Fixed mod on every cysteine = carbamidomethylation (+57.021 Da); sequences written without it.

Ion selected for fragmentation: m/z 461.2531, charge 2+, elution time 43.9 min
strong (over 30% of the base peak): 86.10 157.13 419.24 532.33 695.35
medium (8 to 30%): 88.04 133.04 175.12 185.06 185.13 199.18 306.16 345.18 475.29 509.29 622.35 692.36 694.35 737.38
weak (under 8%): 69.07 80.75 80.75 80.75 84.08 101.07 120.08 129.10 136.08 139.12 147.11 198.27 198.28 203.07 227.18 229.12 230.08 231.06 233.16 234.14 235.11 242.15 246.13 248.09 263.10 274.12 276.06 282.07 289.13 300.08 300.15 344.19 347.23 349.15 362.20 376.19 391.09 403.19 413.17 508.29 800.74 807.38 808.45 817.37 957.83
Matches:
* ALDFIQSK (0.99)
PTMs: none; Calculated mass: 920.4967 Da; Explained intensity: 42%; Bonds covered: 6 of 7; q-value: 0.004; Taxon: Schistosoma mansoni; Observed mass: 920.492 Da; Order not shown by the fragments: A1-L2
Peak identities: 147.11: y1, 234.14: y2, 362.20: y3, 475.29: y4, 622.35: y5, 737.38: y6, 185.13: b2, 300.15: b3, 129.10: y1-H2O, 344.19: y3-H2O, 345.18: y3-NH3, 157.13: a2, 376.19: int. LDF, 84.08: immonium K-NH3, 86.10: immonium L/I, 88.04: immonium D, 101.07: immonium Q, 120.08: immonium F
Another precursor seems to contribute: DDCLLMR/2 at m/z 461.71, with 175.12: y1, 231.06: b2, 306.16: y2, 391.09: b3, 419.24: y3, 532.33: y4, 692.36: y5, 807.38: y6

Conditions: The sample was obtained from Schistosoma mansoni. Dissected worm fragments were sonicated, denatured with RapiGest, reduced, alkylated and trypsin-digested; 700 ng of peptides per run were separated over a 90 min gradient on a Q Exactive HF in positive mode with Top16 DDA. Recorded for this sample: material: esophageal fragment of adult worm; time: adult, 45 days after mouse infection. Protein digestion was performed with trypsin. Instrument | Q Exactive HF.